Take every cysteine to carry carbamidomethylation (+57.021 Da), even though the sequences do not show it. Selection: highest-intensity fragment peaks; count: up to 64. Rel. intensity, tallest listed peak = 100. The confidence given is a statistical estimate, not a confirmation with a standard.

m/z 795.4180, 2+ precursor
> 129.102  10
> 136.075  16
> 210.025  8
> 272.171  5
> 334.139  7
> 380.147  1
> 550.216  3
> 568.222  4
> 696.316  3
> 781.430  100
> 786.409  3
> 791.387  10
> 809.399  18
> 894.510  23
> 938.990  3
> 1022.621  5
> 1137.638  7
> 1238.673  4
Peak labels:
- y2 +PR, 272.171
- y7, 781.430
- y8 +L, 894.510
- y9 +K, 1022.621
- y10 +D, 1137.638
- y11 +T, 1238.673
- b5, 568.222
- b6 +K, 696.316
- b7 +L, 809.399
- b3-H2O, 334.139
- b5-H2O, 550.216
- b7-H2O, 791.387
- parent-H2O++, 786.409
- imm(Y), 136.075
Call: STYTDKLPGQINPR
Confidence: high
Modifications: none | Monoisotopic mass: 1588.8209 Da | Mass error: +0.3 ppm | Explained intensity: 90% | Bonds covered: 6 of 13 | Protein's organism: Pseudomonas putida | Precursor neutral mass: 1588.821 Da | Residues whose order the peaks leave open: S1-Y3, P8-N12, P13-R14

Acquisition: The sample originates from Pseudomonas putida KT2440. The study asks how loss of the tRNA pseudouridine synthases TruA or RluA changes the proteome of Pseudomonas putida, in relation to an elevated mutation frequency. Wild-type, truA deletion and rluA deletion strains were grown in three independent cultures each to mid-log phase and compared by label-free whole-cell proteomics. Digestion enzyme: trypsin. Source instrument: LTQ Orbitrap XL.